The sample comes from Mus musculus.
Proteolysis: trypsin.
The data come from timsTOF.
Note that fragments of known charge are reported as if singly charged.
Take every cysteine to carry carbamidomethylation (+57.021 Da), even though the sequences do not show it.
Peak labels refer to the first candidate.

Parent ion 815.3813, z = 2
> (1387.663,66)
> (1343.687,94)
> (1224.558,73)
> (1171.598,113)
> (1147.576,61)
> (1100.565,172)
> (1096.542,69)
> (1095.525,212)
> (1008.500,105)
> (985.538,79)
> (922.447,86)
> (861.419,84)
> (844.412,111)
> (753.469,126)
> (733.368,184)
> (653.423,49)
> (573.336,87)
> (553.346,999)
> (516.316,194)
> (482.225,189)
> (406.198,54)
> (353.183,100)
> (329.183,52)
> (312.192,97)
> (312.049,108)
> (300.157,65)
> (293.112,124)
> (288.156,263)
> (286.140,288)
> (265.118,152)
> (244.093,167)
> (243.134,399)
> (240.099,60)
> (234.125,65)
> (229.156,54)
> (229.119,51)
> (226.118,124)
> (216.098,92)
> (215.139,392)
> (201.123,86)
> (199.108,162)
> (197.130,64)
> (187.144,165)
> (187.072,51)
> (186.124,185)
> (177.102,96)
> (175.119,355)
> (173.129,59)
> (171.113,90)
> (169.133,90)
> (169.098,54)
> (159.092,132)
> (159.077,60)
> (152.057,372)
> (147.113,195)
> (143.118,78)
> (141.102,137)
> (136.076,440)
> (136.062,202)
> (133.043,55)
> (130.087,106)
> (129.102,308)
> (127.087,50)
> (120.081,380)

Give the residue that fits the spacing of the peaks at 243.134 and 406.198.
The two peaks differ by 163.064; this matches tyrosine (Y), residue mass 163.063.

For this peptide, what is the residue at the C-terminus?
Lysine (K).

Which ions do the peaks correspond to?
120.081: imm(F)
129.102: y1-H2O
130.087: y1-NH3
133.043: imm(C(cam))
136.076: imm(Y)
147.113: y1
215.139: a2
243.134: b2
406.198: b3
516.316: y4
573.336: y5
733.368: y6
861.419: y7
1008.500: y8
1095.525: y9
1224.558: y10

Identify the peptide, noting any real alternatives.
LEYESFQCGQQIK (99%)

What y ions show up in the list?
y1, y4, y5, y6, y7, y8, y9 and y10.